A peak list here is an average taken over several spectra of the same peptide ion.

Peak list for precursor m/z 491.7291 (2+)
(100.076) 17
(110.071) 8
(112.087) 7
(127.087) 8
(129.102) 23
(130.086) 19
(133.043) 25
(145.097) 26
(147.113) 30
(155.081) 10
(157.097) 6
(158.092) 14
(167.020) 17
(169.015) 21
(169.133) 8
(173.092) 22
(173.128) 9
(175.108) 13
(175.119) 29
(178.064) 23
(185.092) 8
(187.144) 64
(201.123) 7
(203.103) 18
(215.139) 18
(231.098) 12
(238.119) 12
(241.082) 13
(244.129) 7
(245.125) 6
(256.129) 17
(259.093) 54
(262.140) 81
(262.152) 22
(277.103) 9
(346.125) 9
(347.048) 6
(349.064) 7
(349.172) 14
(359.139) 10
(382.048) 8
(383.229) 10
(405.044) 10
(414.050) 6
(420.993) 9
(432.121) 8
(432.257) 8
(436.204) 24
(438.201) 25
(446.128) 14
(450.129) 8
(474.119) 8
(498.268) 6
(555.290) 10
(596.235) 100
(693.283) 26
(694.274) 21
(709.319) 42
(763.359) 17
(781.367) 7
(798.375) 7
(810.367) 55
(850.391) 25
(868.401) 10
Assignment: ATTIC[Carbamidomethyl]SSDK, probability 0.99
Calculated mass: 981.4437 Da
Share of listed intensity explained: 42%
Order not fixed by the main ion series: A1-T2
Labelled peaks: [(147.11, "y1"), (262.14, "y2"), (349.17, "y3"), (436.20, "y4"), (596.24, "y5"), (709.32, "y6"), (810.37, "y7"), (173.09, "b2"), (129.10, "y1-H2O"), (130.09, "y1-NH3"), (244.13, "y2-H2O"), (155.08, "b2-H2O"), (256.13, "b3-H2O"), (145.10, "a2"), (450.13, "internal C[Carbamidomethyl]SSD"), (133.04, "imm. C(cam)")]

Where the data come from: The sample is from Homo sapiens. Ions fragmented via HCD.